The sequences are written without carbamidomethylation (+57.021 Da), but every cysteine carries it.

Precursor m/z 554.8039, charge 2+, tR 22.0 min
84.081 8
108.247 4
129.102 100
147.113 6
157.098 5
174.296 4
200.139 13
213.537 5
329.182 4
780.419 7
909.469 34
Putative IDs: {"AKESGLNYVK": 0.90}
Formula: C49H81N13O16; Precursor error: +0.7 ppm; Matched intensity: 91%; Cleavages seen: 3 of 9; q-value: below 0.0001; Protein: Succinate--CoA ligase [ADP-forming] subunit beta (sucC, A0AAD3X1V0); Residues: 238-247
Annotation: 147.11 y1; 780.42 y7; 909.47 y8; 200.14 b2; 329.18 b3; 129.10 y1-H2O; 84.08 imm K-NH3

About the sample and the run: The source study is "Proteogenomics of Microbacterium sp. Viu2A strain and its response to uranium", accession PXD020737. Origin (species): Microbacterium sp. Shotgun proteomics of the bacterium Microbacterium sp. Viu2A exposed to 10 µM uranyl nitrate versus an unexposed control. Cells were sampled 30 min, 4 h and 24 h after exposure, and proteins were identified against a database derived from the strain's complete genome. Recorded for this sample: strain: Viu2A. The protease used was trypsin. The measurements were made on Q Exactive HF.